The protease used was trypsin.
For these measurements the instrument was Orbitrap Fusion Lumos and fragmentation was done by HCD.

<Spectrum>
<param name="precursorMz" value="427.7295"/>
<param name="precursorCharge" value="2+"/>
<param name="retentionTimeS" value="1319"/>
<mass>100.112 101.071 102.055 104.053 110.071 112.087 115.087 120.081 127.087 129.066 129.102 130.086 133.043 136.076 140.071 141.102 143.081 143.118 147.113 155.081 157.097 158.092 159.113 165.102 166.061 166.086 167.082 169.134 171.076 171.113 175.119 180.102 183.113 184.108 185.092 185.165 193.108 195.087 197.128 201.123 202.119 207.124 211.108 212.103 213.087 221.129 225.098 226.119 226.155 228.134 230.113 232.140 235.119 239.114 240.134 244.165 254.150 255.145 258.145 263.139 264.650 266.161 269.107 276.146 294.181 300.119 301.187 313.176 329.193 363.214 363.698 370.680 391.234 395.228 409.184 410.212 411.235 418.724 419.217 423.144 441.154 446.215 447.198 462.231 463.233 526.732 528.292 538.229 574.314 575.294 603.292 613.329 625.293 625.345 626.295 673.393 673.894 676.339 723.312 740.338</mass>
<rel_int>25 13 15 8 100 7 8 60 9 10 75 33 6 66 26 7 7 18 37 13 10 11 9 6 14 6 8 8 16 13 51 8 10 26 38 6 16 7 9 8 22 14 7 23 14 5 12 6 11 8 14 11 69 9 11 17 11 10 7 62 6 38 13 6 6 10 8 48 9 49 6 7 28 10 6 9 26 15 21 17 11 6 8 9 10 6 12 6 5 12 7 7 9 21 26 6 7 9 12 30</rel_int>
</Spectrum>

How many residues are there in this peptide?
Residues: 7.

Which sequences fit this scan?
QTPHKPF
Reliability: 99%

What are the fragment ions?
101.071 a1
110.071 imm H
120.081 imm F
166.086 y1
202.119 a2
212.103 b2-H2O
213.087 b2-NH3
230.113 b2
263.139 y2
264.650 y4++
313.176 y5++
363.214 internal-PHK
363.698 y6++
391.234 y3
418.724 parent-H2O++
419.217 parent-NH3++
446.215 b4-H2O
447.198 b4-NH3
528.292 y4
574.314 b5-H2O
575.294 b5-NH3
625.345 y5

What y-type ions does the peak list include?
y1, y2, y3, y4, y5 and y6.